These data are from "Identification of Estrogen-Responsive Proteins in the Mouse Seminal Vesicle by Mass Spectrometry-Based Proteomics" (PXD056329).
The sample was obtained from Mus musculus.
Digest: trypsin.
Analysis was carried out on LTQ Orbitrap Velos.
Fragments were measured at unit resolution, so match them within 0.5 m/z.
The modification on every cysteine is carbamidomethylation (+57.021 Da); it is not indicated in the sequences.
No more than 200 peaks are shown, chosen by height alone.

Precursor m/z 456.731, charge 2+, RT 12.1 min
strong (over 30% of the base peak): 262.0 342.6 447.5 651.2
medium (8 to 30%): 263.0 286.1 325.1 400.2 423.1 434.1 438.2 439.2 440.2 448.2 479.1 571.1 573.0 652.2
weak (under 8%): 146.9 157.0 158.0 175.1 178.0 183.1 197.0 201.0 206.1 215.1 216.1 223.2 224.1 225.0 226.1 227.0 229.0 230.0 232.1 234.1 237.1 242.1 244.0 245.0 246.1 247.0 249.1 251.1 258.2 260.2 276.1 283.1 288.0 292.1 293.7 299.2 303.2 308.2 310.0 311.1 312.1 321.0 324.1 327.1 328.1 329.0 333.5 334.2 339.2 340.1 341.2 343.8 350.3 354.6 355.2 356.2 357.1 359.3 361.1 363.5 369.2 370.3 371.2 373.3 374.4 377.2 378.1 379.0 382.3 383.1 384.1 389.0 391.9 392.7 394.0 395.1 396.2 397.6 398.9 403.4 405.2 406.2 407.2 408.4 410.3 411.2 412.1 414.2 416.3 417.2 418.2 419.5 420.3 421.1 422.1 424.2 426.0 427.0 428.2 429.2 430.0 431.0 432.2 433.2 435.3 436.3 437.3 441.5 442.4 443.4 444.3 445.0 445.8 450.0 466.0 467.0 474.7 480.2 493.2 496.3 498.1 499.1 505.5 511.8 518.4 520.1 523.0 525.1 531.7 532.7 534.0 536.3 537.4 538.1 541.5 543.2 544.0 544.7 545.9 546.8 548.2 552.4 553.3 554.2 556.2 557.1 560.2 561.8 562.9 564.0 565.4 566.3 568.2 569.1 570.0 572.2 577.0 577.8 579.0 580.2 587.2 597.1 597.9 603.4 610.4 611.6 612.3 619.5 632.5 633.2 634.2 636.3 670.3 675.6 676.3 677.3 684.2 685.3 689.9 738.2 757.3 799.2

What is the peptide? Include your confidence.
* LDLHGDSR - confident, 99%

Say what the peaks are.
| m/z | ion |
|---|---|
| 158.0 | y1-NH3 |
| 175.1 | y1 |
| 229.0 | b2 |
| 244.0 | y2-H2O |
| 262.0 | y2 |
| 286.1 | y5++ |
| 342.6 | y6++ |
| 377.2 | y3 |
| 400.2 | y7++ |
| 434.1 | y4 |
| 435.3 | y4 13C |
| 447.5 | precursor-H2O++ |
| 479.1 | b4 |
| 480.2 | b4 13C |
| 536.3 | b5 |
| 537.4 | b5 13C |
| 571.1 | y5 |
| 572.2 | y5 13C |
| 633.2 | b6-H2O |
| 634.2 | b6-H2O 13C |
| 651.2 | b6 |
| 652.2 | b6 13C |
| 684.2 | y6 |
| 685.3 | y6 13C |

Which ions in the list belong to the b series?
b2, b4, b5 and b6.